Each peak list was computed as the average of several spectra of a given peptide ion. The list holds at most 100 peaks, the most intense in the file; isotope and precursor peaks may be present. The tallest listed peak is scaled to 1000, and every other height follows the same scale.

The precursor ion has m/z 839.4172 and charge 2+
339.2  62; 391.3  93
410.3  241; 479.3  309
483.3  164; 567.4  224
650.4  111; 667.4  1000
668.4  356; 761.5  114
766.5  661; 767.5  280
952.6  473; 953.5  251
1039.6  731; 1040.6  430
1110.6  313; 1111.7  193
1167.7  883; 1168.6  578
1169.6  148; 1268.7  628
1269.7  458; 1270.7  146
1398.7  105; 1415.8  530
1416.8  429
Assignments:
* 479.3 = y4
* 667.4 = y6 +TS
* 766.5 = y7 +V
* 952.6 = y8 +W
* 1039.6 = y9 +S
* 1110.6 = y10 +A
* 1167.7 = y11 +G
* 1268.7 = y12 +T
* 1415.8 = y13 +F
* 410.3 = b3 +YVF
* 1270.7 = b12
* 391.3 = y3-NH3
* 650.4 = y6-NH3
* 1398.7 = y13-NH3
* 483.3 = a4
* 668.4 = y6 isotope
* 767.5 = y7 isotope
* 953.5 = y8 isotope
* 1040.6 = y9 isotope
* 1111.7 = y10 isotope
* 1168.6 = y11 isotope
* 1269.7 = y12 isotope
* 1416.8 = y13 isotope
Candidate: YVFTGASWVTSAFNK
Estimated confidence: 99%
Mods: none; Molecular formula: C80H112N18O22; Monoisotopic mass: 1676.8199 Da; Share of listed intensity explained: 94%; Bond coverage: 10 of 14

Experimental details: The sample analysed here came from Zea mays. Precursor fragmentation: HCD. Fragment m/z values are accurate only to about 0.5.